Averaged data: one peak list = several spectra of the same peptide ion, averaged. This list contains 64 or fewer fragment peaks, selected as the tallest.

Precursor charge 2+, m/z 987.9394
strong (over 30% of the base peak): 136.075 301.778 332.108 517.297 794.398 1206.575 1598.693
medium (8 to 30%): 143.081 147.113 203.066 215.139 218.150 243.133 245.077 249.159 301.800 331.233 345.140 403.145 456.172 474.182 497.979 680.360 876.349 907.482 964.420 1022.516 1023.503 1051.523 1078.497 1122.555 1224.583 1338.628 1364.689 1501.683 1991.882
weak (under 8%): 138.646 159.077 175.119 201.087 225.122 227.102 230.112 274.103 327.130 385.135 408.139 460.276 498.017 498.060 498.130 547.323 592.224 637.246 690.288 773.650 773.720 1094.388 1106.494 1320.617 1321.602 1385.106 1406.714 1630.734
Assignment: AASDEYNW(+15.99)DLNYGEIAK (99%)
PTMs: oxidation on W8
Calculated monoisotopic mass: 1973.8643 Da
Share of listed intensity explained: 61%
Bond coverage: 15 of 16
Ion assignments:
- 1206.58: y10-H2O
- 332.11: int. SDE
- 517.30: y5
- 136.08: immonium Y
- 794.40: y7
- 218.15: y2
- 1022.52: y9
- 907.48: y8
- 1338.63: y11
- 680.36: y6
- 474.18: b5
- 1501.68: y12
- 147.11: y1
- 143.08: b2
- 243.13: int. EI
- 215.14: int. EI-CO
- 345.14: b4
- 331.23: y3
- 1023.50: y9 13C
- 1224.58: y10
- 203.07: int. SD
- 456.17: b5-H2O
- 245.08: int. DE
- 403.15: int. ASDE
- 1320.62: y11-H2O
- 327.13: b4-H2O
- 408.14: int. DEY
- 637.25: b6
- 1321.60: y11-NH3
- 460.28: y4
- 230.11: b3
- 225.12: int. EI-H2O
- 1630.73: y13
- 274.10: int. ASD
- 159.08: int. AS

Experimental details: The sample under study is from Escherichia coli. Spectra were acquired by HCD fragmentation.